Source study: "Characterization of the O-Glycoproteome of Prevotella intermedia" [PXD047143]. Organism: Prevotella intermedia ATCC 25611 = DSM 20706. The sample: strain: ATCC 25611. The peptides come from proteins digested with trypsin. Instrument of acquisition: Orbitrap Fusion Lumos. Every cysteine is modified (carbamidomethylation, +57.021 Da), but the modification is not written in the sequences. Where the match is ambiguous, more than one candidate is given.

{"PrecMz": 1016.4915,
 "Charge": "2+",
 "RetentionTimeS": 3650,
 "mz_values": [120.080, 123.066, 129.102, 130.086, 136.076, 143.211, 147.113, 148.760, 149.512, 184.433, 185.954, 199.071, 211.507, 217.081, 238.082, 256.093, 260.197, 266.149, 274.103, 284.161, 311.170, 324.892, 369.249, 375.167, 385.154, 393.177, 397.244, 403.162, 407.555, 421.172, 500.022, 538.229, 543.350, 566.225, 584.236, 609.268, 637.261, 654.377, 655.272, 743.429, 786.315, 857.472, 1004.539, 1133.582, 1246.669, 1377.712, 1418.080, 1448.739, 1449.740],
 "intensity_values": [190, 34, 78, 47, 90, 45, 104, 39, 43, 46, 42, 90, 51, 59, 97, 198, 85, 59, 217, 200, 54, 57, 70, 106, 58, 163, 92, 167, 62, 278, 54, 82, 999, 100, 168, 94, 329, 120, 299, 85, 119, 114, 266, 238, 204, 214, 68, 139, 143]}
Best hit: (ac)-SSGFYAMLEFNAEPSVIK
Reliability: likely
Measured neutral mass: 2030.968 Da
Fragment ions:
y5 543.350
b6-H2O 637.261
b6 655.272
b4 421.172
y9 1004.539
y10 1133.582
b3 274.103
y12 1377.712
y11 1246.669
internal-PSV 284.161
b3-H2O 256.093
imm F 120.080
b5 584.236
b4-H2O 403.162
a4 393.177
y13 M+1 1449.740
y13 1448.739
y6-H2O 654.377
b7 786.315
y8 857.472
y1 147.113
b5-H2O 566.225
internal-PSVI 397.244
imm Y 136.076
b2-H2O 199.071
y7 743.429
y2 260.197
y1-H2O 129.102
internal-PSV-H2O 266.149
b2 217.081
y1-NH3 130.086